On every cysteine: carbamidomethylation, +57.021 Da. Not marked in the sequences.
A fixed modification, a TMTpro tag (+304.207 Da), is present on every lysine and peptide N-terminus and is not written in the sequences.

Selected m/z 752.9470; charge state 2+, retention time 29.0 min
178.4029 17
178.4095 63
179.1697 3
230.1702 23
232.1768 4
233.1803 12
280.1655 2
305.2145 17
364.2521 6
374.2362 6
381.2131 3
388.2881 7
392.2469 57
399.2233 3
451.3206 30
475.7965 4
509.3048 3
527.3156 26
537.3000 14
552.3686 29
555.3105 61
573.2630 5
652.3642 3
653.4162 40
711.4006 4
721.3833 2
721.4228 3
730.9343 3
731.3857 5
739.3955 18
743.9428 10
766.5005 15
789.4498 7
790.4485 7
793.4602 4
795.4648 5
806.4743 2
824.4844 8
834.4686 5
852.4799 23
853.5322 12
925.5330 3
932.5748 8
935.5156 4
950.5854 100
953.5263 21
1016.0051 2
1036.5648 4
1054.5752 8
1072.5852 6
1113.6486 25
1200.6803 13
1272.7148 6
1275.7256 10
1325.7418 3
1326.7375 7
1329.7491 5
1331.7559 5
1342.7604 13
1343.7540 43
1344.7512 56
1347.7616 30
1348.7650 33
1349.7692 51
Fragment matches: y1 = 451.3206, y2 = 552.3686, y3 = 653.4162, y4 = 766.5005, y5 = 853.5322, y6 = 950.5854, y6++ = 475.7965, y7 = 1113.6486, b1 = 392.2469, b2 = 555.3105, b3 = 652.3642, b4 = 739.3955, b5 = 852.4799, b6 = 953.5263, b7 = 1054.5752, y6-H2O = 932.5748, b2-H2O = 537.3000, b4-H2O = 721.3833, b5-H2O = 834.4686, b6-H2O = 935.5156, b7-H2O = 1036.5648, a1 = 364.2521, a2 = 527.3156, a4 = 711.4006, a5 = 824.4844, a6 = 925.5330, prec-H2O++ = 743.9428, internal PSLT = 399.2233, intact tag = 305.2145
Suggested sequence: SYPSLTTK
Conf.: 0.99
Modifications: only the fixed ones
Theoretical neutral mass: 1503.8794 Da
Precursor error: +0.0 ppm
Bonds covered: 7 of 7
Protein: 116 kDa U5 small nuclear ribonucleoprotein component (EFTUD2, Q15029)
Residues: 613-620
Species: Homo sapiens
Neutral mass: 1503.879 Da
Order not fixed by the main ion series: none

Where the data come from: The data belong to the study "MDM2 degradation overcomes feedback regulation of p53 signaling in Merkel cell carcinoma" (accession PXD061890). Origin (species): Homo sapiens. Enzymatic digestion was performed using trypsin. Fragmentation by HCD; spectra measured on Orbitrap Fusion Lumos.